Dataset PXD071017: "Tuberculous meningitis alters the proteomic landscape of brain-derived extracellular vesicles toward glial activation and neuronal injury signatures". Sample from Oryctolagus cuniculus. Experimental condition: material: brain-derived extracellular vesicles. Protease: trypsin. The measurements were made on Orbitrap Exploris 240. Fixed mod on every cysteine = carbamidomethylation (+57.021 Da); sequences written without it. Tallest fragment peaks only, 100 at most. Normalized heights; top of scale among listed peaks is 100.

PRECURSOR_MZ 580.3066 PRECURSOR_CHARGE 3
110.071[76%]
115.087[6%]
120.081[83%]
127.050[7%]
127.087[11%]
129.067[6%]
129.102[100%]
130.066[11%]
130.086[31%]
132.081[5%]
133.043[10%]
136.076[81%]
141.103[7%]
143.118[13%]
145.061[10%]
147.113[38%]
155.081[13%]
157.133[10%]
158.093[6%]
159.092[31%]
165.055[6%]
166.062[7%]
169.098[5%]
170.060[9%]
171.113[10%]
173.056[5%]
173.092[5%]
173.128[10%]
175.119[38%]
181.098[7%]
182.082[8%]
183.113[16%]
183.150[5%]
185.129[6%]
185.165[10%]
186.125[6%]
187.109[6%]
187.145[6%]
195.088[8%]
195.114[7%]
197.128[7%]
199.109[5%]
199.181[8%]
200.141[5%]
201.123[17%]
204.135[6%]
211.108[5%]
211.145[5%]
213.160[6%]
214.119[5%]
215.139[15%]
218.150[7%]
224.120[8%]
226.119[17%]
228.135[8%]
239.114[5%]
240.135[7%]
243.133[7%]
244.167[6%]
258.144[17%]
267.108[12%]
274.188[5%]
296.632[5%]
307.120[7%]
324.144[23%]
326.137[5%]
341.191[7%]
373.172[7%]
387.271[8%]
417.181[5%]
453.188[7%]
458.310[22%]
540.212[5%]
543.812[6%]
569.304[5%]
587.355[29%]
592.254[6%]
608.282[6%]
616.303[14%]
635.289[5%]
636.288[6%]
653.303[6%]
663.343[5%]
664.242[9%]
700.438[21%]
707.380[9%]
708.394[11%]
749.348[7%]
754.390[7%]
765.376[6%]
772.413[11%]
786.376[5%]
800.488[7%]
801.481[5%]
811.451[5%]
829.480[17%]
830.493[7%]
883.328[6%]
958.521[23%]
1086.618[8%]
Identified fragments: y1 +R (175.12), y2 +V (274.19), y3 +L (387.27), y4 +A (458.31), y5 +E (587.36), y6 +L (700.44), y7 +E (829.48), y8 +E (958.52), y9 +K (1086.62), y9++ (543.81), y12++ +ESI (708.39), b2 +WH (324.14), b3 +E (453.19), b5 +SI (653.30), y1-NH3 (158.09), b5-H2O (635.29), imm H (110.07), imm W (159.09)
Sequence: WHESIKEELEALVR (confident)
Modified residues: none
Mass error: -4.0 ppm
Explained intensity: 27%
Bonds covered: 11 of 13
Protein: Dihydropyrimidinase like 4 (DPYSL4, G1TQI2)
Protein positions: 131-144